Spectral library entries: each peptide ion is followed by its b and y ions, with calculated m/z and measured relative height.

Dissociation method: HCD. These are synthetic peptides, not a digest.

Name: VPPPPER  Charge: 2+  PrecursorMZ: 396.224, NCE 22
175.119, 2% (y1)
197.128, 39% (b2)
249.637, 2% (y4^2+)
294.181, 2% (b3)
298.164, 25% (y5^2+)
346.690, 92% (y6^2+)
401.214, 1% (y3)
498.267, 7% (y4)
595.320, 100% (y5)
692.373, 3% (y6)

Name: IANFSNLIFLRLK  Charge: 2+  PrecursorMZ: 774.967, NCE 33
147.113, 14% (y1)
185.128, 44% (b2)
260.197, 6% (y2)
299.171, 60% (b3)
416.298, 27% (y3)
529.382, 17% (y4)
552.350, 13% (y9^2+)
625.885, 12% (y10^2+)
647.315, 14% (b6)
676.450, 84% (y5)
682.906, 35% (y11^2+)
718.425, 30% (y12^2+)
760.399, 13% (b7)
789.535, 71% (y6)
902.619, 38% (y7)
1016.661, 51% (y8)
1103.693, 100% (y9)
1250.762, 39% (y10)
1364.805, 27% (y11)

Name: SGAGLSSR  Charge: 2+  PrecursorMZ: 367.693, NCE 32
145.061, 76% (b2)
175.119, 59% (y1)
216.098, 11% (b3)
262.151, 7% (y2)
273.119, 7% (b4)
349.183, 56% (y3)
462.267, 24% (y4)
519.289, 100% (y5)
590.326, 33% (y6)
647.347, 22% (y7)

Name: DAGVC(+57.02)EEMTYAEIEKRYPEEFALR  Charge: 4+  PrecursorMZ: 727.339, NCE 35
175.119, 30% (y1)
187.071, 57% (b2)
244.093, 100% (b3)
288.203, 3% (y2)
343.161, 12% (b4)
359.240, 2% (y3)
431.227, 3% (y7^2+)
506.309, 9% (y4)
517.616, 2% (y12^3+)
560.630, 2% (y13^3+)
584.309, 5% (y14^3+)
590.809, 7% (y9^2+)
635.351, 7% (y5)
638.663, 5% (y15^3+)
654.857, 29% (y10^2+)
672.346, 7% (y16^3+)
716.026, 6% (y17^3+)
719.378, 19% (y11^2+)
759.040, 4% (y18^3+)
775.920, 23% (y12^2+)
802.055, 2% (y19^3+)
840.441, 23% (y13^2+)
855.398, 10% (y20^3+)
861.446, 7% (y7)
875.960, 44% (y14^2+)
957.491, 40% (y15^2+)
1008.015, 40% (y16^2+)
1024.510, 4% (y8)
1073.536, 27% (y17^2+)
1138.057, 27% (y18^2+)
1202.578, 11% (y19^2+)
1282.593, 3% (y20^2+)

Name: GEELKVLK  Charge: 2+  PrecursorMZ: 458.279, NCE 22
147.113, 100% (y1)
187.071, 92% (b2)
260.197, 32% (y2)
316.114, 39% (b3)
359.265, 19% (y3)
365.247, 53% (y6^2+)
487.360, 34% (y4)
600.444, 54% (y5)
656.361, 36% (b6)
729.487, 78% (y6)
769.445, 61% (b7)